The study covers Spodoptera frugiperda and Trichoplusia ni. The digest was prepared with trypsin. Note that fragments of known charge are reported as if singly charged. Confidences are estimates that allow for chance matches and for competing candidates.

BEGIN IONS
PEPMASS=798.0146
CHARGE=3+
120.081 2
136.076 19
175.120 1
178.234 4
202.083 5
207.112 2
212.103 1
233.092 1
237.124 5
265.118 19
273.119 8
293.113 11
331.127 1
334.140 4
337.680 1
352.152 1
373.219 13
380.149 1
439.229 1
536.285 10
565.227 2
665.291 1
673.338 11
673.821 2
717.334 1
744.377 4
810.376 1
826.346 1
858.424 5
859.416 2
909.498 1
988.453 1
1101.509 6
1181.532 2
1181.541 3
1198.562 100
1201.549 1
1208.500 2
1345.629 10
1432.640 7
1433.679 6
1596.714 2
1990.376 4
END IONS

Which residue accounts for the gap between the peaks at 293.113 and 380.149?
Gap: 87.036 | Match: serine (S) | Residue mass: 87.032

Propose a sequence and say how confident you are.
{"YESNAMTYSFPNENAHYPTR": "99%"}

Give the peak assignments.
1198.562 y10 | 265.118 a2 | 136.076 Y immonium | 373.219 y3 | 673.338 y5 | 293.113 b2 | 1345.629 y11 | 536.285 y4 | 273.119 int(SNA) | 1101.509 y9 | 202.083 int(SN) | 858.424 y7 | 744.377 y6 | 120.081 F immonium | 565.227 b5 | 1181.532 y10-NH3 | 380.149 b3 | 212.103 int(PN) | 331.127 int(ESN) | 352.152 a3 | 175.120 y1

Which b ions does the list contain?
b2, b3 and b5.

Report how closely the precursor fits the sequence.
-0.3 ppm, based on a calculated m/z of 798.0148.